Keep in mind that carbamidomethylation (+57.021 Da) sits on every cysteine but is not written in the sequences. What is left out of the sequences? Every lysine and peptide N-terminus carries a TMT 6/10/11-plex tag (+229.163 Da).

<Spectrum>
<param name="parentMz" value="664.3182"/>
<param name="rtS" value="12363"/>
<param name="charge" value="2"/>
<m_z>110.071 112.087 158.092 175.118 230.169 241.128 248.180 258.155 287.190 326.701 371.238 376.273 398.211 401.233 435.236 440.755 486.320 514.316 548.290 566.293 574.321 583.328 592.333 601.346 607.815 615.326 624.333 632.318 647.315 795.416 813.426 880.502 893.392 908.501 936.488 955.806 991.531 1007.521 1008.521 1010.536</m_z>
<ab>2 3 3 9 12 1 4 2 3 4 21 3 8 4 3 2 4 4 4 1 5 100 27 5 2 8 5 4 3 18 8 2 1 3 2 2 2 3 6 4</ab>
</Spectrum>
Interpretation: GGGLS[Phospho]PDLM[Oxidation]R
Confidence: 99%
PTMs: phosphorylation on S5 and oxidation on M9
Monoisotopic mass: 1326.6206 Da
Precursor error: +0.9 ppm
Bonds covered: 6 of 9
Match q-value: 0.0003
Organism: Chlamydomonas reinhardtii
Ions assigned: imm R-17 = 112.087; y1-17 = 158.092; y1 = 175.118; tag ion = 230.169; y2-64 = 258.155; b1 = 287.190; y3-64 = 371.238; b3 = 401.233; y3 = 435.236; a4 = 486.320; b4 = 514.316; precursor-98^2+ = 615.326; precursor-64^2+ = 632.318; y5 = 647.315; b7-98 = 795.416; b7 = 893.392; b8-98 = 908.501

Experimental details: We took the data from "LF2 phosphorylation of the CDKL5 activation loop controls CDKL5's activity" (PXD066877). Origin (species): Chlamydomonas reinhardtii. The sample: method: TMT 6-plex, Q Exactive Plus. Digestion enzyme: trypsin. Fragmentation type: HCD.